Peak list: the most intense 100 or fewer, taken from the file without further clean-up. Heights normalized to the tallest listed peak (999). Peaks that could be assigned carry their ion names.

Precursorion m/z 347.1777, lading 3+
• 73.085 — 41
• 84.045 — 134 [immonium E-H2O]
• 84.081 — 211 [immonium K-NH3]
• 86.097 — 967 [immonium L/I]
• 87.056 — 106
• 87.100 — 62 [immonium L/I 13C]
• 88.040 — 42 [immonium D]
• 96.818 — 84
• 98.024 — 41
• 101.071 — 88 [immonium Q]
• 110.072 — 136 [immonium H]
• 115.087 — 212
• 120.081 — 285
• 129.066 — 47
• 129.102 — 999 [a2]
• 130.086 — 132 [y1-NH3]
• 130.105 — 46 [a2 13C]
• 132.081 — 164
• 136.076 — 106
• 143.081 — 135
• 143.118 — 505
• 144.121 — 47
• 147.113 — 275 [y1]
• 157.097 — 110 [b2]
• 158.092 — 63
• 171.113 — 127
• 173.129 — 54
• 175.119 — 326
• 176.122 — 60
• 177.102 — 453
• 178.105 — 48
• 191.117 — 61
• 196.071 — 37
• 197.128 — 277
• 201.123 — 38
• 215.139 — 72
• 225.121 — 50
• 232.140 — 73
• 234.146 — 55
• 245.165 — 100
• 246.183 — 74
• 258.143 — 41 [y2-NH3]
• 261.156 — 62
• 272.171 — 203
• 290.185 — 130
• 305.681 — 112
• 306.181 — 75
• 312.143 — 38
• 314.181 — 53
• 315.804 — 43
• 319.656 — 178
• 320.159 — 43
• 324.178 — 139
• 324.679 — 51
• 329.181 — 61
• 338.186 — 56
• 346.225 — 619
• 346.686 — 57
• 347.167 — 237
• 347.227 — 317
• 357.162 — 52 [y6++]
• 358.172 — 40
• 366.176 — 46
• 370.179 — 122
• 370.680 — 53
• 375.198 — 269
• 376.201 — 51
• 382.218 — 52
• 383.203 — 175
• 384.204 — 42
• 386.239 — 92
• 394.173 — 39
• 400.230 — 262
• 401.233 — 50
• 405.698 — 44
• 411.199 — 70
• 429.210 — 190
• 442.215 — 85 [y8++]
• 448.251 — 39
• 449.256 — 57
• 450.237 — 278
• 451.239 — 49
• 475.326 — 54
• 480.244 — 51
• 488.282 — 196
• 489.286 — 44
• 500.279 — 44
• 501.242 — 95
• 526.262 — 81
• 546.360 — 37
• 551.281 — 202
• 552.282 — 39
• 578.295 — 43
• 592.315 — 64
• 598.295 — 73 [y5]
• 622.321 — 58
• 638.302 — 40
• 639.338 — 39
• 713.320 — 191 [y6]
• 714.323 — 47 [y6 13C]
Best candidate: GVGLDGEHQK
How sure: fairly confident
Modified residues: none
Calculated monoisotopic mass: 1038.5094 Da
Error: +1.8 ppm
Matched intensity: 28%
Backbone bonds with an ion: 4 of 9
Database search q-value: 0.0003
Observed mass: 1038.511 Da
Stretches of unproven order: G1-V2, G3-L4, G6-Q9
Likely interfering peptide: KGQDPIQPR, 3+, precursor 346.86. Ions: y1 = 175.119, y2 = 272.171, b3 = 314.181, y3 = 400.230, b4 = 429.210, b5 = 526.262

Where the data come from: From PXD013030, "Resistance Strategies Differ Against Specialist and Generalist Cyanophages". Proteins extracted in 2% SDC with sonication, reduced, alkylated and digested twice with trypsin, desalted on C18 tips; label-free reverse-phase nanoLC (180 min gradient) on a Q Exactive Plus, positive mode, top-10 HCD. Sample conditions: organism: Synechococcus; treatment: cyanophage infection. Protease: trypsin. The technique used to fragment the peptides was HCD.